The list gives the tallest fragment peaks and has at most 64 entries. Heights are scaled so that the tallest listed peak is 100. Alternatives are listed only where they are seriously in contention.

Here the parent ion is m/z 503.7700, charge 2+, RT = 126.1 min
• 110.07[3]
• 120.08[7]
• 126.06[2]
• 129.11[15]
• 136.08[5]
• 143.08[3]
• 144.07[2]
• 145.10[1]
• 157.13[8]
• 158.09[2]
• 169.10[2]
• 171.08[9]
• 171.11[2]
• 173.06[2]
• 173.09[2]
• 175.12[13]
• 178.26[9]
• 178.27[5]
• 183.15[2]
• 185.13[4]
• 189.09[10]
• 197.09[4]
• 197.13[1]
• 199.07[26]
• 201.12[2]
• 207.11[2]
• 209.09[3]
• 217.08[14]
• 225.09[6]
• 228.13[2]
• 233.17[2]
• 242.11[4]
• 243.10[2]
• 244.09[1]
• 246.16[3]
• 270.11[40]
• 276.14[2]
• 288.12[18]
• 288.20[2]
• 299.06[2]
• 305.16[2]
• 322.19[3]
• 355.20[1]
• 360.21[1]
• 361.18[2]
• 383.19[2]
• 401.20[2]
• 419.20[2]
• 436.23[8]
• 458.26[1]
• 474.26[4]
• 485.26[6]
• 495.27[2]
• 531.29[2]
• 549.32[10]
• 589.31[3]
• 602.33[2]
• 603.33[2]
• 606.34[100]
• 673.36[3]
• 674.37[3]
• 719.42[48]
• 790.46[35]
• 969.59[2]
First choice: DTALGLNFR
Estimated confidence: firm
Formula: C44H71N13O14
Monoisotopic mass: 1005.5243 Da
Matched intensity: 75%
Bond coverage: 7 of 8
Protein: General L-amino acid ABC transporter, substrate-binding protein (aapJ, Q2K902)
Protein positions: 118-126
Taxon: Rhizobium etli
Precursor neutral mass: 1005.525 Da
Order not shown by the fragments: D1-T2
Fragment matches:
175.12  y1 +R
322.19  y2 +F
436.23  y3 +N
549.32  y4 +L
606.34  y5 +G
719.42  y6 +L
360.21  y6²⁺
790.46  y7 +A
217.08  b2 +DT
288.12  b3 +A
401.20  b4 +L
158.09  y1-NH3
305.16  y2-NH3
419.20  y3-NH3
589.31  y5-NH3
199.07  b2-H2O
270.11  b3-H2O
383.19  b4-H2O
189.09  a2
145.10  internal-TA-CO
157.13  internal-AL-CO
171.11  internal-LG
173.09  internal-TA
185.13  internal-AL
228.13  internal-LN
120.08  immonium F

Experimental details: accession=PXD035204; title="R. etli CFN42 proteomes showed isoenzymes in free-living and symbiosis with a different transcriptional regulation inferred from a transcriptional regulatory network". Sample species: Rhizobium etli CFN 42. Sample details: strain: CFN42; material: free-living cells; setting: free-living culture; time: 6 h growth; medium: minimal medium with ammonium chloride and succinate. The proteins had been digested by trypsin. Spectra were acquired by HCD fragmentation; the instrument was LTQ.